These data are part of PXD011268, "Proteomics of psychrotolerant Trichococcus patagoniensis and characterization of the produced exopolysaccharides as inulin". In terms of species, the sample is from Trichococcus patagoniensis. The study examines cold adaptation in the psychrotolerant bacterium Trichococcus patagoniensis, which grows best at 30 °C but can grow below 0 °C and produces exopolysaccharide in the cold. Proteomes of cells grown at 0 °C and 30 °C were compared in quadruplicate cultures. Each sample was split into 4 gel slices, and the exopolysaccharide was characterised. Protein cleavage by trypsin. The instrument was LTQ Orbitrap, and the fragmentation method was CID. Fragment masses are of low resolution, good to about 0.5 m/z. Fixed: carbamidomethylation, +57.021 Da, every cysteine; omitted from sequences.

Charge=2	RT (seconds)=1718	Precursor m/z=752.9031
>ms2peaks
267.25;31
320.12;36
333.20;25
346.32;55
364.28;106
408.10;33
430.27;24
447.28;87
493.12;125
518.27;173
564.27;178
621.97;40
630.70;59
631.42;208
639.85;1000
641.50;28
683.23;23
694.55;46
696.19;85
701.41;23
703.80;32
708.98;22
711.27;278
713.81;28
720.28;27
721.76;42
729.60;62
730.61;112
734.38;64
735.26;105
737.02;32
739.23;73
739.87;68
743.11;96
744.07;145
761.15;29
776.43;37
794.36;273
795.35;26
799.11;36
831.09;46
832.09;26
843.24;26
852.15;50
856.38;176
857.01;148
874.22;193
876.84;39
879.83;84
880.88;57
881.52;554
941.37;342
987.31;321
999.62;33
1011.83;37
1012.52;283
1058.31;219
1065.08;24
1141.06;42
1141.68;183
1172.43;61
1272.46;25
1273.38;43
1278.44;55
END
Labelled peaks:
ion	m/z
y3	333.20
y4	447.28
y5	518.27
y6	631.42
y7	794.36
y8	941.37
y9	1012.52
y10	1141.68
y11	1278.44
y11++	639.85
y12++	696.19
b3	364.28
b4	493.12
b5	564.27
b6	711.27
b7	874.22
b8	987.31
b9	1058.31
b10	1172.43
y4-NH3	430.27
y7-H2O	776.43
b3-H2O	346.32
b7-H2O	856.38
precursor-H2O++	744.07
y7 isotope	795.35
Putative peptide: IIHEAFYLANTGR [near certain]
Error: +5.5 ppm; Explained intensity: 66%; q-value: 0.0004; From protein: Acetolactate synthase (C8U37_10844, A0A2T5IKX7); Location: 146-158; Organism: Trichococcus patagoniensis